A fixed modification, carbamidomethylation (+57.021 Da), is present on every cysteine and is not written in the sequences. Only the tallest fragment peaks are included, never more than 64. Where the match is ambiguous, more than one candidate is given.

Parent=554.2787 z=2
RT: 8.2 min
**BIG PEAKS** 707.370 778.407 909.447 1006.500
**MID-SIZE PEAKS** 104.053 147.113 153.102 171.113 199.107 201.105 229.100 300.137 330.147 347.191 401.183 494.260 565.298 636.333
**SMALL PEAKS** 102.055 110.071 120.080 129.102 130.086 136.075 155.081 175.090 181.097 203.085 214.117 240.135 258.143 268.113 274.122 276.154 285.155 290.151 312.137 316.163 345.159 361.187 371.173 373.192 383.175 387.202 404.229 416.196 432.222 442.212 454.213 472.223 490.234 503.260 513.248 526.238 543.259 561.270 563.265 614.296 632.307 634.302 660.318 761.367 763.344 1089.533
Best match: TPMAAAAFAEK, 99%
Calculated mass: 1106.5430 Da; Matched intensity: 88%; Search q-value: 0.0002; Precursor neutral mass: 1106.543 Da
Peak annotations: 102.055 -> imm(E), 104.053 -> imm(M), 120.080 -> imm(F), 129.102 -> y1-18, 130.086 -> y1-17, 147.113 -> y1, 171.113 -> a2, 175.090 -> internal MA-28, 181.097 -> b2-18, 199.107 -> b2, 201.105 -> internal PM-28, 203.085 -> internal MA, 214.117 -> internal AAA, 229.100 -> internal PM, 258.143 -> y2-18, 274.122 -> internal MAA, 276.154 -> y2, 285.155 -> internal AAAA, 290.151 -> internal AAF, 300.137 -> internal PMA, 312.137 -> b3-18, 330.147 -> b3, 345.159 -> internal MAAA, 347.191 -> y3, 361.187 -> internal AAAF, 371.173 -> internal PMAA, 373.192 -> a4, 383.175 -> b4-18, 401.183 -> b4, 442.212 -> internal PMAAA, 454.213 -> b5-18, 472.223 -> b5, 494.260 -> y4, 513.248 -> internal PMAAAA, 543.259 -> b6, 565.298 -> y5, 614.296 -> b7, 636.333 -> y6, 707.370 -> y7, 761.367 -> b8, 778.407 -> y8, 909.447 -> y9, 1006.500 -> y10

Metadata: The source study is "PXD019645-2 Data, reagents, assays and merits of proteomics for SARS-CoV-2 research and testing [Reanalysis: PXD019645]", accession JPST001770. The proteins underwent trypsin digestion. Analysis was carried out on Orbitrap Fusion Lumos.